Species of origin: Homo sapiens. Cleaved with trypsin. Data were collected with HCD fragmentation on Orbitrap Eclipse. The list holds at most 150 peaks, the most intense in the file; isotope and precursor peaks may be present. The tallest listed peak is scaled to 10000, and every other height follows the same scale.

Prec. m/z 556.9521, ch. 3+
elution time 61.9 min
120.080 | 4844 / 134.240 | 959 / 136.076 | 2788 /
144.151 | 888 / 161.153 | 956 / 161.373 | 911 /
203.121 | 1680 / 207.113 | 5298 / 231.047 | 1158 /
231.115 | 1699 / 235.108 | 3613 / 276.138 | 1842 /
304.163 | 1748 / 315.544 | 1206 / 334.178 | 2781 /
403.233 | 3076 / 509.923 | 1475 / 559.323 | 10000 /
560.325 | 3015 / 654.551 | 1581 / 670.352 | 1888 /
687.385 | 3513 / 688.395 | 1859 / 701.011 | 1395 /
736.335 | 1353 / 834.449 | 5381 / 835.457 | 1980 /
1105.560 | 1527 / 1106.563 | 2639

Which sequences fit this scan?
AYVMVDGVFQGVVER (confidence 99%)

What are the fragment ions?
y5 at 559.32, y7 at 834.45, a2 at 207.11, immonium F at 120.08, b2 at 235.11, y6 at 687.39, y3 at 403.23, y5 isotope at 560.33, immonium Y at 136.08, b3 at 334.18, y7 isotope at 835.46, y6-NH3 at 670.35, y6 isotope at 688.40, internal FQ at 276.14, y2 at 304.16, internal VM at 231.12, internal VM-CO at 203.12, y10 at 1105.56, b7 at 736.34